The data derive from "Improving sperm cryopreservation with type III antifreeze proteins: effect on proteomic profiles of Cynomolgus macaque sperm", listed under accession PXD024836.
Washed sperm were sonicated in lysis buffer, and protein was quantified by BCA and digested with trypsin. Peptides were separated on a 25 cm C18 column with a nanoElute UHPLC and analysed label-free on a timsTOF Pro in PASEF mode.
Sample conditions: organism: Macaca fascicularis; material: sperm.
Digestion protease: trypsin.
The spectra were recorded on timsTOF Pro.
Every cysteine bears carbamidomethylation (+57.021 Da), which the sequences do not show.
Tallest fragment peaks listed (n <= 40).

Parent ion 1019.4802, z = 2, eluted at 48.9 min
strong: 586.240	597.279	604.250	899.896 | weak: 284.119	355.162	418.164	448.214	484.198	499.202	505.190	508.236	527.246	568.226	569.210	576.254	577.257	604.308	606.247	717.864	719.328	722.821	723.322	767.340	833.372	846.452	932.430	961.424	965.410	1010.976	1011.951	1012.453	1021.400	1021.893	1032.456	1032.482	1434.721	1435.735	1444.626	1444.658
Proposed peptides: {"GSDASSVPYTLDQGTMALPK": "60%"}
Matched peaks: 1434.72 -> y13; 717.86 -> y13(2+); 418.16 -> b5; 505.19 -> b6; 604.25 -> b7; 965.41 -> b10; 586.24 -> b7-H2O; 576.25 -> a7; 1010.98 -> precursor-NH3(2+); 1435.74 -> y13 iso1